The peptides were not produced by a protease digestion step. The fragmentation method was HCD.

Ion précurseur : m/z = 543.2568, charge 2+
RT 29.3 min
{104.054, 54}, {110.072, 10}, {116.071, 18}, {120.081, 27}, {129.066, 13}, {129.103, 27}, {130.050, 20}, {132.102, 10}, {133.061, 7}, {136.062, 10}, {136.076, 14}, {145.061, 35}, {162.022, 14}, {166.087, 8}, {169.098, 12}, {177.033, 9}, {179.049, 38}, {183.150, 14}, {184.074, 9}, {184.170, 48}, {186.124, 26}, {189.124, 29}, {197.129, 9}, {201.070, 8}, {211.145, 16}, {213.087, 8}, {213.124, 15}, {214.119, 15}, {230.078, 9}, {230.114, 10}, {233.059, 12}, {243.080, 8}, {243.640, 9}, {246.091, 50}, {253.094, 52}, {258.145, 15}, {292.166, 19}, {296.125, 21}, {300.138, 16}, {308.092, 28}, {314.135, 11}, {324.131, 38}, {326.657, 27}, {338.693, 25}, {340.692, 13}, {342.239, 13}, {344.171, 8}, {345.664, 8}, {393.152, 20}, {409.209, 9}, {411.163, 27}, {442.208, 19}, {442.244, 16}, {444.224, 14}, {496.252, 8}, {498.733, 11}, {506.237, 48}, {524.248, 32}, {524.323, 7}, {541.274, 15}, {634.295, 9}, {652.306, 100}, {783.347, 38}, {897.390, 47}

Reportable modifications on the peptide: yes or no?
None to report.

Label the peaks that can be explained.
104.054 immonium M | 110.072 immonium H | 186.124 int(NV-CO) | 189.124 y2 | 214.119 int(NV) | 246.091 int(MN) | 253.094 b2 | 324.131 b3 | 326.657 b6²⁺ | 393.152 b4-H2O | 411.163 b4 | 496.252 a5 | 498.733 b9²⁺ | 506.237 b5-H2O | 524.248 b5 | 634.295 b6-H2O | 652.306 b6 | 783.347 b7 | 897.390 b8

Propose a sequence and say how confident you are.
DHASIQMNVA (prob. 0.99)